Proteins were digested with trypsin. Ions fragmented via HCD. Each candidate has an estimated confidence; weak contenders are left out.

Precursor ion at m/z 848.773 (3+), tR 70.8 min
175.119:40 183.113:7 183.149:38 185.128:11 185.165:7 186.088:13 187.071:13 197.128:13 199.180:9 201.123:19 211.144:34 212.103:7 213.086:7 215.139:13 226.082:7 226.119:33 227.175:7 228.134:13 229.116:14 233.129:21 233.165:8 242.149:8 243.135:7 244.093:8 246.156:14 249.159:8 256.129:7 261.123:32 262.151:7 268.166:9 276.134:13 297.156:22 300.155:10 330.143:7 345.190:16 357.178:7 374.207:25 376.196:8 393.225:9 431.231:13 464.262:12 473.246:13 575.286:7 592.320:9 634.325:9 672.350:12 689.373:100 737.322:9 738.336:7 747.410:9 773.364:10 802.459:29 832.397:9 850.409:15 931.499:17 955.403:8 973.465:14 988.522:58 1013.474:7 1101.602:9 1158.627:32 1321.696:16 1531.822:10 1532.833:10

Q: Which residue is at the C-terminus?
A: Residue: arginine (R).

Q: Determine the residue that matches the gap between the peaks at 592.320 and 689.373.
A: Difference 97.053, in line with proline (P) (residue mass 97.053).

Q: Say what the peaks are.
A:
m/z 175.12: y1
m/z 246.16: y2
m/z 393.23: y3
m/z 464.26: y4
m/z 592.32: y5
m/z 689.37: y6
m/z 345.19: y6 2+
m/z 802.46: y7
m/z 931.50: y8
m/z 988.52: y9
m/z 1101.60: y10
m/z 1158.63: y11
m/z 1321.70: y12
m/z 1531.82: y14
m/z 276.13: b2
m/z 737.32: b7
m/z 850.41: b8
m/z 1013.47: b9
m/z 376.20: y3-NH3
m/z 672.35: y6-NH3
m/z 832.40: b8-H2O
m/z 183.15: internal-PL-CO
m/z 186.09: internal-QG
m/z 187.07: internal-GE
m/z 211.14: internal-PL
m/z 215.14: internal-EL-CO
m/z 226.12: internal-PQ
m/z 228.13: internal-GLG
m/z 233.13: internal-PY-CO
m/z 243.14: internal-EL
m/z 261.12: internal-PY
m/z 297.16: internal-PQA
m/z 300.16: internal-LGE
m/z 330.14: internal-QGGS
m/z 357.18: internal-GLGE
m/z 374.21: internal-PYI
m/z 431.23: internal-PLYG
m/z 634.33: internal-PYIYP
m/z 747.41: internal-PYIYPL
m/z 1532.83: y14 M+1

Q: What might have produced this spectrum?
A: FQGGSPYIYPLYGLGELPQAFAR (99%)

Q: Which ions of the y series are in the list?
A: y1, y2, y3, y4, y5, y6, y7, y8, y9, y10, y11, y12 and y14.

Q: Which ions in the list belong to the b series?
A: b2, b7, b8 and b9.

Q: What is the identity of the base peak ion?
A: m/z 689.373 is assigned as y6, that is, the last 6 residues (PQAFAR), charge 1+.